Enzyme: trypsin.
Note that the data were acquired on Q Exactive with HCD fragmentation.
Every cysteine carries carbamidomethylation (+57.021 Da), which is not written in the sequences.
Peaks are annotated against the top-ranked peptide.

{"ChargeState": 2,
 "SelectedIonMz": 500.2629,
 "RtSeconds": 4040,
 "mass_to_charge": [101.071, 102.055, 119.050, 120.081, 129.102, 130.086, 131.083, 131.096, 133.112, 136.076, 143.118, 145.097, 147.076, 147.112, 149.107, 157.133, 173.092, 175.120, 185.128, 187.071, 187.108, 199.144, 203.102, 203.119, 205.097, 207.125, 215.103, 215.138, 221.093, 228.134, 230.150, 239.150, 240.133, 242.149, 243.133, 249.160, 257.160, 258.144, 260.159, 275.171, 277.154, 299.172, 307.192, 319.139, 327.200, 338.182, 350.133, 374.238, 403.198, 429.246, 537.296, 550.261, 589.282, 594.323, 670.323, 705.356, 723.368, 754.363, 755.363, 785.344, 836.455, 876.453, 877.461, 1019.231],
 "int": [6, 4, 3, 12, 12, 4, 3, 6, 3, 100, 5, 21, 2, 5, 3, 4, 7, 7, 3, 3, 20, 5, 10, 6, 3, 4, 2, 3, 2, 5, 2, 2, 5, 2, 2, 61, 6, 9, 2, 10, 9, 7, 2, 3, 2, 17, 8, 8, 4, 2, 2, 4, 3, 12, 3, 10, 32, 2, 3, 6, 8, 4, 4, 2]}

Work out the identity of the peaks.
101.07 [imm(Q)], 102.06 [imm(E)], 129.10 [y1-H2O], 130.09 [y1-NH3], 136.08 [imm(Y)], 147.11 [y1], 187.07 [internal EG], 215.14 [internal IE-CO], 221.09 [internal GY], 228.13 [internal VQ], 243.13 [internal IE], 249.16 [a2], 257.16 [y2-H2O], 258.14 [y2-NH3], 275.17 [y2], 277.15 [b2], 350.13 [internal EGY], 374.24 [y3], 537.30 [y4], 594.32 [y5], 705.36 [y6-H2O], 723.37 [y6], 836.46 [y7]

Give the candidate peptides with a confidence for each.
YIEGYVQK - firm, 99%

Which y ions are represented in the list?
y1, y2, y3, y4, y5, y6 and y7.

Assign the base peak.
The ion observed at m/z 136.076 is imm(Y). It represents the immonium ion of tyrosine.

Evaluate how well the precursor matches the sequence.
The deviation from the calculated m/z of 500.2609 is +3.9 ppm.

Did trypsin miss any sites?
No.